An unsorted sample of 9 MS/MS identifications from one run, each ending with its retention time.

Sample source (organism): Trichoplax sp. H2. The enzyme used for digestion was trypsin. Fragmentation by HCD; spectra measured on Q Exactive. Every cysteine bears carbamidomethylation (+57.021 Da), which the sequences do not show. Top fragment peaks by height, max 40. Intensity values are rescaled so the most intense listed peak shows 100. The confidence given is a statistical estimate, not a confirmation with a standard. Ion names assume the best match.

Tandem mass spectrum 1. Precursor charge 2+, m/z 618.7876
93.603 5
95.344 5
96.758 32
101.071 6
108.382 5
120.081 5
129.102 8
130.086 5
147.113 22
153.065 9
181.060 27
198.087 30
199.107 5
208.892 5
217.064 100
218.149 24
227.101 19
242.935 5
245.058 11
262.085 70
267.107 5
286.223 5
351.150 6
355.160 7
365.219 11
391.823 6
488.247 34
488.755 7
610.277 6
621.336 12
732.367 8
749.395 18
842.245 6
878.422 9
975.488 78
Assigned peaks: Imm-Q 101.071 | Imm-F 120.081 | y1-H2O 129.102 | y1-NH3 130.086 | y1 147.113 | b2-CH4SO 198.087 | PE-CO internal 199.107 | y2 218.149 | PE internal 227.101 | b2-NH3 245.058 | b2 262.085 | PEQ internal 355.160 | y3 365.219 | y9(2+) 488.247 | prec-NH3(2+) 610.277 | y6 621.336 | y7-NH3 732.367 | y7 749.395 | y9 975.488
Candidate peptides:
  M(+15.99)NPEQGAQFAK, 99%
RT (min): 214.5

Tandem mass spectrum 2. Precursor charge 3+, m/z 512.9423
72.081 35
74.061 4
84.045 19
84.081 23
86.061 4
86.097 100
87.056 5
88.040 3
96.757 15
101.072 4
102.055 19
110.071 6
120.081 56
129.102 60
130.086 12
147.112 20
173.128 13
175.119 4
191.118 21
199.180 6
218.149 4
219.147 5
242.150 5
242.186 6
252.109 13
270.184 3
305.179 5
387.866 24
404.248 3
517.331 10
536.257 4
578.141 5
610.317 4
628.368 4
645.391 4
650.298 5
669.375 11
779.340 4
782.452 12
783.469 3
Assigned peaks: Imm-V 72.081 | y1(2+) 74.061 | Imm-E-H2O 84.045 | Imm-K-NH3 84.081 | Imm-L/I 86.097 | a1 87.056 | Imm-Q 101.072 | Imm-E 102.055 | Imm-H 110.071 | y1-H2O 129.102 | y1-NH3 130.086 | y1 147.112 | y2 218.149 | IQ internal 242.150 | b2 252.109 | y3 305.179 | y4 404.248 | y5 517.331 | b5 536.257 | y6-NH3 628.368 | y6 645.391 | b6 650.298 | b7 779.340
Candidate peptides:
  NHIGNNEIQIVSAK, 99%
RT (min): 339.4

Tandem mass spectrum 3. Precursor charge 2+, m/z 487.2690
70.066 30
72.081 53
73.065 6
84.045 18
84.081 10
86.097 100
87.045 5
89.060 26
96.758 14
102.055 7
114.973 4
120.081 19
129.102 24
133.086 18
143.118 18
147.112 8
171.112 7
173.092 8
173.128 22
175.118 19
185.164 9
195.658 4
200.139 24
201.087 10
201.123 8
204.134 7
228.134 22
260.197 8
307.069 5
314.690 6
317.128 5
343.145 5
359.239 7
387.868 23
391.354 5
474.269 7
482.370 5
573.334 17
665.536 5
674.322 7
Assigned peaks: Imm-V 72.081 | Imm-E-H2O 84.045 | Imm-L/I 86.097 | Imm-E 102.055 | a2 173.092 | y1 175.118 | b2 201.087 | y3 359.239 | y4 474.269 | y5 573.334
Candidate peptides:
  AETVVDLAR, 98%
RT (min): 300.3

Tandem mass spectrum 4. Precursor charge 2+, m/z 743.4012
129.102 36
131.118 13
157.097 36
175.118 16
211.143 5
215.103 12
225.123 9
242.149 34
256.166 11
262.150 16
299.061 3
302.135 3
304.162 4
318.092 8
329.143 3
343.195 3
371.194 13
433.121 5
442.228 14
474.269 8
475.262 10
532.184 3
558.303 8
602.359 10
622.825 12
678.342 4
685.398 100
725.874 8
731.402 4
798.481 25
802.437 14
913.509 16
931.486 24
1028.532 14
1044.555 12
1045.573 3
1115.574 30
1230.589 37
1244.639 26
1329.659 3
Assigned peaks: y1 175.118 | b2-NH3 225.123 | b2 242.149 | y2 304.162 | QEA internal 329.143 | a3 343.195 | b3 371.194 | b4 442.228 | y4 474.269 | y10(2+) 558.303 | y5 602.359 | y11(2+) 622.825 | y12-NH3(2+) 678.342 | y6 731.402 | y7 802.437 | y8 931.486 | y9 1044.555 | y11 1244.639
Candidate peptides:
  LQEAIEAEKGIER, 99%
RT (min): 326.9

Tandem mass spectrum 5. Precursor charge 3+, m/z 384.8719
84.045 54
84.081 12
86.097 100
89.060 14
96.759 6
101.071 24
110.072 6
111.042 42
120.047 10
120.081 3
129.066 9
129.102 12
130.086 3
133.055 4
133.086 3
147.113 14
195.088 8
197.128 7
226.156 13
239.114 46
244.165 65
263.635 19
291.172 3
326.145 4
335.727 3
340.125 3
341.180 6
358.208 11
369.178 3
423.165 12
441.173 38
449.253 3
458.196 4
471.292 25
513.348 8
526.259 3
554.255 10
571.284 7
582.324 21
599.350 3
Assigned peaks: Imm-Q-NH3 84.045 | Imm-K-NH3 84.081 | Imm-L/I 86.097 | Imm-Q 101.071 | Imm-H 110.072 | y1-H2O 129.102 | y1-NH3 130.086 | y1 147.113 | y2-H2O 226.156 | b2 239.114 | y2 244.165 | b3 326.145 | HSD internal 340.125 | y3-NH3 341.180 | y3 358.208 | b4-H2O 423.165 | b4 441.173 | y4 471.292 | a5 526.259 | b5 554.255 | y5-NH3 582.324 | y5 599.350
Candidate peptides:
  THSDIQLNPK, 99%
RT (min): 315.7

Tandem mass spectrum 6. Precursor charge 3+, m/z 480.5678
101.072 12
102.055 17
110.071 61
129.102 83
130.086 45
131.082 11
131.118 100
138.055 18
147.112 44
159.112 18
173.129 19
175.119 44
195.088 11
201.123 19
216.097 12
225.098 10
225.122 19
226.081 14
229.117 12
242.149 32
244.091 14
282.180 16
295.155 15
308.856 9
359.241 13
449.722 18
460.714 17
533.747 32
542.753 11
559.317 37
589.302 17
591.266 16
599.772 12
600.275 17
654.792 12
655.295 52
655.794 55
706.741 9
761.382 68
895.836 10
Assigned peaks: Imm-Q 101.072 | Imm-E 102.055 | Imm-H 110.071 | y1 175.119 | GH internal 195.088 | NE-CO internal 216.097 | HS internal 225.098 | b2-NH3 225.122 | NE-H2O internal 226.081 | b2 242.149 | NE internal 244.091 | y3 359.241 | y8(2+) 449.722 | y10-H2O(2+) 533.747 | y10(2+) 542.753 | y5 559.317 | y11-NH3(2+) 591.266 | y11(2+) 599.772 | y11(2+)+i 600.275 | y12-H2O(2+) 654.792 | y12-NH3(2+) 655.295 | y12-NH3(2+)+i 655.794 | y7 761.382
Candidate peptides:
  LQNEGHSDAEAIR, 99%
RT (min): 304.8

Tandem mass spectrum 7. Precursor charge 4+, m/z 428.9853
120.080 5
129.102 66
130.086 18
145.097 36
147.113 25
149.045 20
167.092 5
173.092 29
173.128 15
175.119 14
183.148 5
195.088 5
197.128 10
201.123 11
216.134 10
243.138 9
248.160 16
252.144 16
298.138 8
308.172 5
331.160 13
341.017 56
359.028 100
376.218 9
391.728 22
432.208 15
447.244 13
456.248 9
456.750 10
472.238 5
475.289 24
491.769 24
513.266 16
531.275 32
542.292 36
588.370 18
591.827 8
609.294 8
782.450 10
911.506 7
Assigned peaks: y1-H2O 129.102 | y1-NH3 130.086 | TA-CO internal 145.097 | y1 147.113 | GH-CO internal 167.092 | TA internal 173.092 | TV-CO internal 173.128 | GH internal 195.088 | TV internal 201.123 | b2 216.134 | y2 248.160 | GHI internal 308.172 | b3 331.160 | y3 376.218 | y7(2+) 391.728 | b4 432.208 | y8-H2O(2+) 447.244 | y8(2+) 456.248 | y8(2+)+i 456.750 | y4 475.289 | y9(2+) 491.769 | b5-H2O 513.266 | b5 531.275 | y10(2+) 542.292 | y5 588.370 | y11(2+) 591.827 | y7 782.450
Candidate peptides:
  SKDTVVTAEGHIVQTK, 99%
RT (min): 346.4

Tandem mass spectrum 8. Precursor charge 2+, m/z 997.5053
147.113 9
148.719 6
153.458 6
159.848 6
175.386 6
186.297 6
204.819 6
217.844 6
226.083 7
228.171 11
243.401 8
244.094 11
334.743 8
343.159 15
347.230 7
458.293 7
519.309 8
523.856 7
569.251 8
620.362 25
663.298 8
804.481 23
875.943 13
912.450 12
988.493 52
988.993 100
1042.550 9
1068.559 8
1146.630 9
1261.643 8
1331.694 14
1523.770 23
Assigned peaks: y1 147.113 | b2-H2O 226.083 | VK internal 228.171 | b2 244.094 | b3 343.159 | y3 347.230 | y5 519.309 | b5-NH3 569.251 | y6 620.362 | y8 804.481 | prec-H2O(2+) 988.493 | prec-NH3(2+) 988.993 | y11 1146.630 | y12 1261.643 | y14 1523.770
Candidate peptides:
  QDVKDFDENVALTTASLK, 99%
RT (min): 363.2

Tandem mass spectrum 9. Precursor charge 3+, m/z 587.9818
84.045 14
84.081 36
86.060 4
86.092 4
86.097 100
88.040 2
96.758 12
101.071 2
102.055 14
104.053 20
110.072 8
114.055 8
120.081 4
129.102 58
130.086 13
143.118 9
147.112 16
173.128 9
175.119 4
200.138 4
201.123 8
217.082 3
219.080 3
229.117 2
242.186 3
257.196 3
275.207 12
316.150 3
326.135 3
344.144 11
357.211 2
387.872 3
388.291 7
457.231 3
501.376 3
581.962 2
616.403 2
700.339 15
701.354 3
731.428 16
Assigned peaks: Imm-E-H2O 84.045 | Imm-K-NH3 84.081 | a1 86.060 | Imm-L/I 86.097 | Imm-D 88.040 | Imm-E 102.055 | Imm-M 104.053 | b1 114.055 | y1-H2O 129.102 | y1-NH3 130.086 | y1 147.112 | SL-CO internal 173.128 | SL internal 201.123 | MS internal 219.080 | ID internal 229.117 | KI internal 242.186 | y2-H2O 257.196 | y2 275.207 | a3 316.150 | b3-H2O 326.135 | b3 344.144 | y6-H2O(2+) 357.211 | y3 388.291 | LDDI internal 457.231 | y4 501.376 | y5 616.403 | y6 731.428
Candidate peptides:
  (+42.01)-ATEKIDMSLDDIIKK, 99%
RT (min): 382.7